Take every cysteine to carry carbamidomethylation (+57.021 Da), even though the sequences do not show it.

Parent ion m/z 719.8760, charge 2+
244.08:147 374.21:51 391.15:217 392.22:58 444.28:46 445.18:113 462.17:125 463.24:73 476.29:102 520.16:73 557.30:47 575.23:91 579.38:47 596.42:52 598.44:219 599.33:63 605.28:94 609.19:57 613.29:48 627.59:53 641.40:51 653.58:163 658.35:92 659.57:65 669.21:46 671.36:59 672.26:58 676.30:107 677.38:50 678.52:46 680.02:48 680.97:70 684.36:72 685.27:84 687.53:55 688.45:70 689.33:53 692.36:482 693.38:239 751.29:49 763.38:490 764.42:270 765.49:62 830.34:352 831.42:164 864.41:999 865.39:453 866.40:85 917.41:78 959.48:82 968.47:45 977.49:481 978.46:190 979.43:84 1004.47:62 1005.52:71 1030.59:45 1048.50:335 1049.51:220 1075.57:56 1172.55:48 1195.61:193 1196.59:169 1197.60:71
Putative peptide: DQFALTASEAHLK[+8.0142]
Conf.: 99%
Monoisotopic mass: 1437.7343 Da
Precursor mass error: +2.2 ppm
Source protein: FERM domain-containing protein 6 (FRMD6, Q96NE9)
Protein's organism: Homo sapiens
Ion assignments:
b2: 244.08
b3: 391.15
b3+i: 392.22
b4-H2O: 444.28
b4-NH3: 445.18
b4: 462.17
y4: 476.29
b5-H2O: 557.30
b5: 575.23
y11^2: 598.44
y5: 605.28
b6-H2O: 658.35
b6: 676.30
b6+i: 677.38
y6: 692.36
y6+i: 693.38
y7: 763.38
y7+i: 764.42
y8: 864.41
y8+i: 865.39
y9-H2O: 959.48
y9: 977.49
y9+i: 978.46
y10-H2O: 1030.59
y10: 1048.50
y10+i: 1049.51
y11: 1195.61
y11+i: 1196.59

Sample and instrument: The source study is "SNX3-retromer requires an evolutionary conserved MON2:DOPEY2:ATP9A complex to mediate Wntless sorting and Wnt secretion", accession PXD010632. The sample is from Homo sapiens. Experimental condition: strain: RPE-1; material: cell lysate; extract: GFP nanotrap immunoprecipitation; silac channels: GFP (light), GFP-SNX3 (medium), GFP-SNX12 (heavy). The proteins were cleaved with trypsin. Recorded with CID fragmentation (instrument: LTQ Orbitrap Velos). Low-resolution MS/MS; allow 0.5 m/z on fragment masses.